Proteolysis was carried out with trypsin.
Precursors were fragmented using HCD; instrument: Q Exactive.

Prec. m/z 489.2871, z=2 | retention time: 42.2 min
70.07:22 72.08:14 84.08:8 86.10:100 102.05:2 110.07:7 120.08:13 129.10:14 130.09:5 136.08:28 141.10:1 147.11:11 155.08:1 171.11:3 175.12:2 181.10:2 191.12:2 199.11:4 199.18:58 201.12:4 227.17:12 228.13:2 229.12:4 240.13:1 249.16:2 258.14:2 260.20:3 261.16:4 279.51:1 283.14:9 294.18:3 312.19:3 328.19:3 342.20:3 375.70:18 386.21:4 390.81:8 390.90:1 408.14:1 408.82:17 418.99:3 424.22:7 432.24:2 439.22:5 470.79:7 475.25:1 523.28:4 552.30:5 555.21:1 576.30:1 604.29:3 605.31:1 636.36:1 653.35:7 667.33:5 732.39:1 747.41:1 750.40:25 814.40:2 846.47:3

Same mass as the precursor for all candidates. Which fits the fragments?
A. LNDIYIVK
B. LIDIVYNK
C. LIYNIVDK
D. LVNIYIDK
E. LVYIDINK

The peptide is LIDIVYNK (B). How many b and y ions does each candidate match? 3 for A, 7 for B, 2 for C, 1 for D and 2 for E.

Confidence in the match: high, 99%
Fragment ions: 72.08 is immonium V | 84.08 is immonium K-17 | 86.10 is immonium L/I | 129.10 is y1-18 | 130.09 is y1-17 | 136.08 is immonium Y | 147.11 is y1 | 199.18 is a2 | 201.12 is int(ID-28) | 227.17 is b2 | 229.12 is int(ID) | 261.16 is y2 | 328.19 is int(DIV) | 342.20 is b3 | 424.22 is y3 | 523.28 is y4 | 636.36 is y5 | 846.47 is y7-18